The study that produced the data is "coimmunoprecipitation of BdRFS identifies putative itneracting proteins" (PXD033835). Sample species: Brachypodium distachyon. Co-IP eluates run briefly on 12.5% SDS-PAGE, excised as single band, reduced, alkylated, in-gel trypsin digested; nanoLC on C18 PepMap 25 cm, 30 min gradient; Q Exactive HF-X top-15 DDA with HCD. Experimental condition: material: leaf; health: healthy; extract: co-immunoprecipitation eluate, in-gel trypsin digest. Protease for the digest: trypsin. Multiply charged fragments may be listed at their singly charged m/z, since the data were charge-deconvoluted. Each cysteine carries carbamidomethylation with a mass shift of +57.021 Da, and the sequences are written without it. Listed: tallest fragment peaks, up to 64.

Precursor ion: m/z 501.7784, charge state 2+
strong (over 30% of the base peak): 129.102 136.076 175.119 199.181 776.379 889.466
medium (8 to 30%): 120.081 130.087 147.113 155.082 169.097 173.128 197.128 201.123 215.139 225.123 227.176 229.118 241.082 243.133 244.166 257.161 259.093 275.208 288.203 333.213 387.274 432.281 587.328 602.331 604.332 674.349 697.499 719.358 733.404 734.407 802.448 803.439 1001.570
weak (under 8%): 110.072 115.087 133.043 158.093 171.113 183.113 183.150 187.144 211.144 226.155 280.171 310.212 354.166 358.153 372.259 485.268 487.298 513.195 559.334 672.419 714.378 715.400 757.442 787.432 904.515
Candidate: ILGDGDVSVK, 0.99
Monoisotopic mass: 1001.5393 Da; Error: +2.9 ppm; From protein: Large ribosomal subunit protein uL15/eL18 domain-containing protein (LOC100827203, I1H7Z7); Species: Brachypodium distachyon; Neutral mass: 1001.542 Da
Annotated peaks: y1-H2O (129.10), y1-NH3 (130.09), y1 (147.11), a2 (199.18), b2 (227.18), y3 (333.21), y4 (432.28), y6 (604.33), y7 (719.36), y8 (776.38), y9 (889.47)